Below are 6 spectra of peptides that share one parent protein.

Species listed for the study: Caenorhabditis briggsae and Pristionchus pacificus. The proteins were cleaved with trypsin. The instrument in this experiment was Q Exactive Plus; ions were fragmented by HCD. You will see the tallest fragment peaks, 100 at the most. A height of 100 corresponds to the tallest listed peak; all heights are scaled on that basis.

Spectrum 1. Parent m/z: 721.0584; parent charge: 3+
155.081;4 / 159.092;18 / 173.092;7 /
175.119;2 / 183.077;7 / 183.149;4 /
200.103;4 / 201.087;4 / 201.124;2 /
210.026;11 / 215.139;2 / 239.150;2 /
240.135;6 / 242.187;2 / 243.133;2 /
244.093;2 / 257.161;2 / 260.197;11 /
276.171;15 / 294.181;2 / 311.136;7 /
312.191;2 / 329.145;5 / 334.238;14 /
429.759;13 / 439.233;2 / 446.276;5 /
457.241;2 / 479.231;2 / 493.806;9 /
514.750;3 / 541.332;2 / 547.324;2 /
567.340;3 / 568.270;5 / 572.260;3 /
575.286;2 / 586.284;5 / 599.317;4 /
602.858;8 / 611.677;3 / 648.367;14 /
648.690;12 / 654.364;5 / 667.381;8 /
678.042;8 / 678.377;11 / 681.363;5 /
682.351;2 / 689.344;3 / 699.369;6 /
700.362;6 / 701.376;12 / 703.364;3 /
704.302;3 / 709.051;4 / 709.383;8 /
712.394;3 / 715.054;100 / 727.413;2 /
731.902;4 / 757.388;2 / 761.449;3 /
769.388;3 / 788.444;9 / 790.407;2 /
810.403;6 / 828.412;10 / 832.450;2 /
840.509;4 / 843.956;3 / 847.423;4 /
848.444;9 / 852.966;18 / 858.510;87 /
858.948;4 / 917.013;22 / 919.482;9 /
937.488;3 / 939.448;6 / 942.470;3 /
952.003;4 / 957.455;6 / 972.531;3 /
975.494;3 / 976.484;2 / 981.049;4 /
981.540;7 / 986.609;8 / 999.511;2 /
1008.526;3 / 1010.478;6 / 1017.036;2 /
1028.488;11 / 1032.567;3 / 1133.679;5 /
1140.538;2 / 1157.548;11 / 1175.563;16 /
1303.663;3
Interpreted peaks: 260.197 (y2+ +LK); 446.276 (y3+ +W); 547.324 (y4+ +T); 648.367 (y5+ +T); 858.510 (y7+ +PL); 429.759 (y7++); 986.609 (y8+ +K); 493.806 (y8++); 1133.679 (y9+ +F); 567.340 (y9++); 602.858 (y10++ +A); 667.381 (y11++ +E); 731.902 (y12++ +E); 788.444 (y13++ +L); 852.966 (y14++ +E); 917.013 (y15++ +K); 611.677 (y15+++); 981.049 (y16++ +Q); 654.364 (y16+++); 678.042 (y17+++ +A); 201.087 (b2+ +EA); 329.145 (b3+ +Q); 457.241 (b4+ +K); 586.284 (b5+ +E); 699.369 (b6+ +L); 828.412 (b7+ +E); 957.455 (b8+ +E); 479.231 (b8++); 1028.488 (b9+ +A); 514.750 (b9++); 1175.563 (b10+ +F); 1303.663 (b11+ +K); 242.187 (y2-H2O+); 843.956 (y14-H2O++); 972.531 (y16-NH3++); 183.077 (b2-H2O+); 311.136 (b3-H2O+); 439.233 (b4-H2O+); 568.270 (b5-H2O+); 681.363 (b6-H2O+); 810.403 (b7-H2O+); 939.448 (b8-H2O+); 1010.478 (b9-H2O+); 1157.548 (b10-H2O+); 999.511 (b17-NH3++); 173.092 (a2+); 715.054 (prec-H2O+++); 200.103 (internal-AQ); 215.139 (internal-LT); 243.133 (internal-EL); 257.161 (internal-QK); 276.171 (internal-FK); 294.181 (internal-PLT-H2O); 312.191 (internal-PLT); 599.317 (internal-PLTTW); 159.092 (Imm-W); 678.377 (y17+++ isotope)
Candidate sequences:
- EAQKELEEAFKPLTTWLK (prob. 99%)

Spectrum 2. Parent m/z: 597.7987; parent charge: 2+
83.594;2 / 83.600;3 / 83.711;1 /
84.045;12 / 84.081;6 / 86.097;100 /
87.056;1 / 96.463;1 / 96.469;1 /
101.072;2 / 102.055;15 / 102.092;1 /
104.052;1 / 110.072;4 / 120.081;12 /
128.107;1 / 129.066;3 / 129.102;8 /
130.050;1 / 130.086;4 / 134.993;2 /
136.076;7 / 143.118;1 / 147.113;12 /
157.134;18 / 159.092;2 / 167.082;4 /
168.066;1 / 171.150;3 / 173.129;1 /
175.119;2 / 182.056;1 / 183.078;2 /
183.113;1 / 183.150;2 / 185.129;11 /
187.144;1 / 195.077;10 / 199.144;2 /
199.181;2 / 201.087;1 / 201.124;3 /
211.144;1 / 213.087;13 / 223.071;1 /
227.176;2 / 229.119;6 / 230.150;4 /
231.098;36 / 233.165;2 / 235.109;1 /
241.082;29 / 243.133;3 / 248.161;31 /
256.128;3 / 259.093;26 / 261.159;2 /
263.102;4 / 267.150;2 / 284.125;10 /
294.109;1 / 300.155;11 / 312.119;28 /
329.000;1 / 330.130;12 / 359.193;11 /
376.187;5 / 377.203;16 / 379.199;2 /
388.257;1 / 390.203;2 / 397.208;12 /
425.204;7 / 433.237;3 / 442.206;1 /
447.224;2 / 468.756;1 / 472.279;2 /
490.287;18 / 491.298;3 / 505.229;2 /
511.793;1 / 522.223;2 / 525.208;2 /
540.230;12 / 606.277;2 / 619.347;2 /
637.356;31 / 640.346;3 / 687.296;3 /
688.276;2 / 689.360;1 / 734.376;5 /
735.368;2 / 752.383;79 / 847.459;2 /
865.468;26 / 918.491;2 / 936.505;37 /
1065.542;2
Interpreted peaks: 147.113 (y1+ +K); 248.161 (y2+ +T); 377.203 (y3+ +E); 490.287 (y4+ +L); 637.356 (y5+ +F); 752.383 (y6+ +D); 865.468 (y7+ +L); 433.237 (y7++); 936.505 (y8+ +A); 468.756 (y8++); 1065.542 (y9+ +E); 259.093 (b2+ +EE); 330.130 (b3+ +A); 129.102 (y1-H2O+); 130.086 (y1-NH3+); 230.150 (y2-H2O+); 359.193 (y3-H2O+); 472.279 (y4-H2O+); 619.347 (y5-H2O+); 734.376 (y6-H2O+); 847.459 (y7-H2O+); 918.491 (y8-H2O+); 241.082 (b2-H2O+); 312.119 (b3-H2O+); 425.204 (b4-H2O+); 540.230 (b5-H2O+); 687.296 (b6-H2O+); 102.055 (a1+); 231.098 (a2+); 157.134 (internal-AL-CO); 183.078 (internal-EA-H2O); 185.129 (internal-AL); 201.087 (internal-EA); 201.124 (internal-LD-CO); 229.119 (internal-LD); 233.165 (internal-FL-CO); 235.109 (internal-DF-CO); 243.133 (internal-LE); 261.159 (internal-FL); 263.102 (internal-DF); 300.155 (internal-ALD); 376.187 (internal-LDF); 390.203 (internal-FLE); 447.224 (internal-ALDF); 505.229 (internal-DFLE); 84.045 (Imm-E-H2O); 84.081 (Imm-K-NH3); 86.097 (Imm-L/I); 120.081 (Imm-F)
Candidate sequences:
- EEALDFLETK (prob. 99%)

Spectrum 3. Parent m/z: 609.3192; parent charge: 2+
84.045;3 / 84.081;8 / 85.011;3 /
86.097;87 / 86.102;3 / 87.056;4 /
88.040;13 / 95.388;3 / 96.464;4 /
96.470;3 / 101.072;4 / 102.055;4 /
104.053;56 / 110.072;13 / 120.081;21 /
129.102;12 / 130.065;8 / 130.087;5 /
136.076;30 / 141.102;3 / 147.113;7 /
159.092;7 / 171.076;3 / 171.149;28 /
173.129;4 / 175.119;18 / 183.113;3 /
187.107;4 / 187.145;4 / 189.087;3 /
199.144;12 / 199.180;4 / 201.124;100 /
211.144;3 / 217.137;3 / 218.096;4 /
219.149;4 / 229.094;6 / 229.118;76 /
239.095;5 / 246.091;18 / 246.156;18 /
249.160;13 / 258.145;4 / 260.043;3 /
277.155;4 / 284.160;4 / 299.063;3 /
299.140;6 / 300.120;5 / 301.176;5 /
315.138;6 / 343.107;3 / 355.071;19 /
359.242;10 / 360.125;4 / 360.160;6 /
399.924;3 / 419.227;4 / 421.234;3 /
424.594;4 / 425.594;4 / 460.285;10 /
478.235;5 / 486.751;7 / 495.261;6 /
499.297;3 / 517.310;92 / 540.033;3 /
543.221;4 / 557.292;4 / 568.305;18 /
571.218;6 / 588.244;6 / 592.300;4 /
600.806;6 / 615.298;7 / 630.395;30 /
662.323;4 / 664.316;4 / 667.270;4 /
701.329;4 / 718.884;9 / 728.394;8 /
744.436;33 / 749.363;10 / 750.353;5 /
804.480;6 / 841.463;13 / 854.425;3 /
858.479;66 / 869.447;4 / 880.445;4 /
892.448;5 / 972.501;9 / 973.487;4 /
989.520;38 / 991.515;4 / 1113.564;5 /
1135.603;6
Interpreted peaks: 175.119 (y1+ +R); 246.156 (y2+ +A); 359.242 (y3+ +I); 460.285 (y4+ +T); 517.310 (y5+ +G); 630.395 (y6+ +L); 744.436 (y7+ +N); 858.479 (y8+ +N); 989.520 (y9+ +M); 495.261 (y9++); 229.118 (b2+ +DL); 360.160 (b3+ +M); 588.244 (b5+ +NN); 701.329 (b6+ +L); 499.297 (y5-H2O+); 421.234 (y8-NH3++); 486.751 (y9-NH3++); 571.218 (b5-NH3+); 88.040 (a1+); 201.124 (a2+); 600.806 (prec-NH3++); 218.096 (internal-MN-CO); 229.094 (internal-NN); 246.091 (internal-MN); 86.097 (Imm-L/I); 87.056 (Imm-N); 104.053 (Imm-M)
Candidate sequences:
- DLMNNLGTIAR (prob. 99%)

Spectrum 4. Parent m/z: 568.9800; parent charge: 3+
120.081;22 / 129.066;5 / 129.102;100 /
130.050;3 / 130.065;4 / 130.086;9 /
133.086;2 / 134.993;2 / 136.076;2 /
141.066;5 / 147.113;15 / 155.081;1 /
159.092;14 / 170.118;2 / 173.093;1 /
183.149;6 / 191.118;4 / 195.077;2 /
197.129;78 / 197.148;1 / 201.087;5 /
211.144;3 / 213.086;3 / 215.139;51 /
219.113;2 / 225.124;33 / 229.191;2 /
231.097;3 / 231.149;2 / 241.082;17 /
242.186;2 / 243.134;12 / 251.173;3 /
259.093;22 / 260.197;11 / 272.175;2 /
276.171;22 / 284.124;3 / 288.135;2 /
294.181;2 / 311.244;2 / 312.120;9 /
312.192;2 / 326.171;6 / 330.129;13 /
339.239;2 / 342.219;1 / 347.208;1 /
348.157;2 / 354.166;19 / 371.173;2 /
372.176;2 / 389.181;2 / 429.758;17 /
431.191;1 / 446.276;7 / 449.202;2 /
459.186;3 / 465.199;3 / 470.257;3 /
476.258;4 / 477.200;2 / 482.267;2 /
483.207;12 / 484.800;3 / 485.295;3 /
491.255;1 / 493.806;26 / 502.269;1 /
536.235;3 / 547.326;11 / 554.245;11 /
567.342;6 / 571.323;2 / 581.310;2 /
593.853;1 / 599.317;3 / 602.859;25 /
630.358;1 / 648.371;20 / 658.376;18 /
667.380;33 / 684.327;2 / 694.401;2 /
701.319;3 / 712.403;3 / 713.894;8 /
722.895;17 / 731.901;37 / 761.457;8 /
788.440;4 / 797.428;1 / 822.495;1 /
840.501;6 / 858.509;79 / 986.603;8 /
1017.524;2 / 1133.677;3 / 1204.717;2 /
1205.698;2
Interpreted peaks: 147.113 (y1+ +K); 260.197 (y2+ +L); 446.276 (y3+ +W); 547.326 (y4+ +T); 648.371 (y5+ +T); 761.457 (y6+ +L); 858.509 (y7+ +P); 429.758 (y7++); 986.603 (y8+ +K); 493.806 (y8++); 1133.677 (y9+ +F); 567.342 (y9++); 1204.717 (y10+ +A); 602.859 (y10++); 667.380 (y11++ +E); 731.901 (y12++ +E); 788.440 (y13++ +L); 243.134 (b2+ +EL); 372.176 (b3+ +E); 129.102 (y1-H2O+); 130.086 (y1-NH3+); 242.186 (y2-H2O+); 630.358 (y5-H2O+); 840.501 (y7-H2O+); 484.800 (y8-H2O++); 485.295 (y8-NH3++); 593.853 (y10-H2O++); 658.376 (y11-H2O++); 722.895 (y12-H2O++); 225.124 (b2-H2O+); 354.166 (b3-H2O+); 483.207 (b4-H2O+); 554.245 (b5-H2O+); 701.319 (b6-H2O+); 215.139 (a2+); 173.093 (internal-EA-CO); 183.149 (internal-PL-CO); 191.118 (internal-AF-CO); 201.087 (internal-EA); 211.144 (internal-PL); 219.113 (internal-AF); 231.097 (internal-EE-CO); 241.082 (internal-EE-H2O); 259.093 (internal-EE); 276.171 (internal-FK); 288.135 (internal-TW); 294.181 (internal-PLT-H2O); 312.120 (internal-EEA-H2O); 312.192 (internal-PLT); 330.129 (internal-EEA); 339.239 (internal-KPL); 347.208 (internal-AFK); 348.157 (internal-EAF); 371.173 (internal-TTW-H2O); 389.181 (internal-TTW); 477.200 (internal-EEAF); 502.269 (internal-LTTW); 599.317 (internal-PLTTW); 712.403 (internal-PLTTWL); 120.081 (Imm-F); 159.092 (Imm-W)
Candidate sequences:
- ELEEAFKPLTTWLK (prob. 99%)

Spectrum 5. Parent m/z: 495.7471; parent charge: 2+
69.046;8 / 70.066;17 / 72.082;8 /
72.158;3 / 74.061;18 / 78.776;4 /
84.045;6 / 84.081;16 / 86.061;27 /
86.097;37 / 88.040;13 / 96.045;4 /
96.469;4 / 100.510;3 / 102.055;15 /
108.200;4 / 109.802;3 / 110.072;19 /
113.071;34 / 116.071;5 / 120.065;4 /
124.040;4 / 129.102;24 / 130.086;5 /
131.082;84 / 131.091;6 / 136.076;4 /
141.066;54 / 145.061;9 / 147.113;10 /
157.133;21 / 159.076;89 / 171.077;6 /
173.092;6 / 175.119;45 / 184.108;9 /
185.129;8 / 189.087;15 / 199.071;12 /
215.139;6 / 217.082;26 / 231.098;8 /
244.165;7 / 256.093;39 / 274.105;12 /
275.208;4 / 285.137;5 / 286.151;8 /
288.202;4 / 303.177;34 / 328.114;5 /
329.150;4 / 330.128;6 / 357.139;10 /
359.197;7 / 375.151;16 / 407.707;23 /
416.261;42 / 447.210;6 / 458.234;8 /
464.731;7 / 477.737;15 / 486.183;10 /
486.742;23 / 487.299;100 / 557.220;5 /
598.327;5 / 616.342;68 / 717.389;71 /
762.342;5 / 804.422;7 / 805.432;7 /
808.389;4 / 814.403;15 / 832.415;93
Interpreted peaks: 175.119 (y1+ +R); 303.177 (y2+ +Q); 416.261 (y3+ +I); 487.299 (y4+ +A); 616.342 (y5+ +E); 717.389 (y6+ +T); 359.197 (y6++); 832.415 (y7+ +D); 159.076 (b2+ +GT); 274.105 (b3+ +D); 375.151 (b4+ +T); 286.151 (y2-NH3+); 598.327 (y5-H2O+); 814.403 (y7-H2O+); 407.707 (y7-H2O++); 458.234 (y8-H2O++); 141.066 (b2-H2O+); 256.093 (b3-H2O+); 357.139 (b4-H2O+); 486.183 (b5-H2O+); 557.220 (b6-H2O+); 131.082 (a2+); 486.742 (prec-H2O++); 157.133 (internal-AI-CO); 185.129 (internal-AI); 189.087 (internal-TD-CO); 199.071 (internal-TD-H2O); 217.082 (internal-TD); 231.098 (internal-TE); 74.061 (Imm-T); 84.045 (Imm-E-H2O); 86.097 (Imm-L/I); 88.040 (Imm-D); 102.055 (Imm-E)
Candidate sequences:
- GTDTEAIQR (prob. 99%)

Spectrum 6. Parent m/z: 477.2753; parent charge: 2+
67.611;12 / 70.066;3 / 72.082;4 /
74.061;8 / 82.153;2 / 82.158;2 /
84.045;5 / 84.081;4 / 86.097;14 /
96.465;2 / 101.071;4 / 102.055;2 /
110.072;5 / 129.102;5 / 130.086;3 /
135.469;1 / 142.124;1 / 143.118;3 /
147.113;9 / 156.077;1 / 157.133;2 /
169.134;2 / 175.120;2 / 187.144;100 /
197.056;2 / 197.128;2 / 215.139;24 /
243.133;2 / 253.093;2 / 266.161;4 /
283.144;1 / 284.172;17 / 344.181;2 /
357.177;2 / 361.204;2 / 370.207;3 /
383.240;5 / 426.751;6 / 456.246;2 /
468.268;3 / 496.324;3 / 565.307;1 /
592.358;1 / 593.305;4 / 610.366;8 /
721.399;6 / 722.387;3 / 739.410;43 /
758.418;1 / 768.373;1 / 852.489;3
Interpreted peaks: 147.113 (y1+ +K); 284.172 (y2+ +H); 383.240 (y3+ +V); 496.324 (y4+ +L); 610.366 (y5+ +N); 739.410 (y6+ +E); 370.207 (y6++); 852.489 (y7+ +L); 426.751 (y7++); 215.139 (b2+ +TL); 344.181 (b3+ +E); 129.102 (y1-H2O+); 130.086 (y1-NH3+); 266.161 (y2-H2O+); 721.399 (y6-H2O+); 722.387 (y6-NH3+); 361.204 (y6-H2O++); 197.128 (b2-H2O+); 74.061 (a1+); 187.144 (a2+); 468.268 (prec-H2O++); 243.133 (internal-LE); 357.177 (internal-LEN); 456.246 (internal-ENLV); 72.082 (Imm-V); 84.045 (Imm-E-H2O); 84.081 (Imm-K-NH3); 86.097 (Imm-L/I); 102.055 (Imm-E); 110.072 (Imm-H)
Candidate sequences:
- TLENLVHK (prob. 99%)

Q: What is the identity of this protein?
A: Histidine kinase/HSP90-like ATPase domain-containing protein (WBGene00106324, A0A8R1UBC7, Pristionchus pacificus).

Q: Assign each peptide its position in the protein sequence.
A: GTDTEAIQR (40-48), DLMNNLGTIAR (155-165), EEALDFLETK (250-259), TLENLVHK (260-267), EAQKELEEAFKPLTTWLK (592-609), ELEEAFKPLTTWLK (596-609).

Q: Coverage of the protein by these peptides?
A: 7% (56 of 771 residues).